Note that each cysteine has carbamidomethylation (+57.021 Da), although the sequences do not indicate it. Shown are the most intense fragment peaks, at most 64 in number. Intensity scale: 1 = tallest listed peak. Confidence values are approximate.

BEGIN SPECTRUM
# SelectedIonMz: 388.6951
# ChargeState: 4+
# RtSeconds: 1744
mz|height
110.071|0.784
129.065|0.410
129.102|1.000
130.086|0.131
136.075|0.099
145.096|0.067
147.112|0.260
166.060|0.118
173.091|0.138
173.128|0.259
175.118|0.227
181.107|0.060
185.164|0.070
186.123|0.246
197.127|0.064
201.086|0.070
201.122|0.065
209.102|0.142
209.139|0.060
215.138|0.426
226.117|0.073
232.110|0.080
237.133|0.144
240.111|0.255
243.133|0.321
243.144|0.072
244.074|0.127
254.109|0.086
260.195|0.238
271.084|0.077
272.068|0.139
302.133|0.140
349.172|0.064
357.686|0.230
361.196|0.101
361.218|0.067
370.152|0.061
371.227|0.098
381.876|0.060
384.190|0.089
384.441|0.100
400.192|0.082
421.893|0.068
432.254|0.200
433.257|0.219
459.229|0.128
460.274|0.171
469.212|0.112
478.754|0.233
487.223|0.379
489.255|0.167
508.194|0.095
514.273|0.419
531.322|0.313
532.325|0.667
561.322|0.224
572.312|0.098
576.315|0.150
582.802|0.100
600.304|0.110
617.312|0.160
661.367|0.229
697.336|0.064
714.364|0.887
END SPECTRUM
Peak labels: 175.118 (y1) | 361.196 (y2) | 489.255 (y3) | 617.312 (y4) | 714.364 (y5) | 357.686 (y5 2+) | 478.754 (y8 2+) | 514.273 (y9 2+) | 582.802 (y10 2+) | 421.893 (y11 3+) | 697.336 (y5-NH3) | 349.172 (y5-NH3 2+) | 271.084 (b2-H2O) | 272.068 (b2-NH3) | 370.152 (b3-H2O) | 508.194 (b4-NH3) | 254.109 (b4-H2O 2+) | 384.190 (precursor-H2O 4+) | 384.441 (precursor-NH3 4+) | 243.144 (int. GGK) | 110.071 (Imm-H)
Proposed peptide: QCVHAGGKPQQWR, probability 99%
PTMs: only the fixed ones
Formula: C66H102N24O18S
Calculated mass: 1550.7525 Da
Mass error: -0.8 ppm
Explained intensity: 34%
Protein: VWFD domain-containing protein (A0A671UB16)
Location: 216-228
Species: Sparus aurata
Order not fixed by the main ion series: Q1-C2, G6-K8

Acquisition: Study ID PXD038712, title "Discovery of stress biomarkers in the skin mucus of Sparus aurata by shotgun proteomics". Sample from Sparus aurata. Sample conditions: material: skin mucus; treatment: hypoxia. Digestion protease: trypsin. Measurements were performed with Q Exactive as the instrument.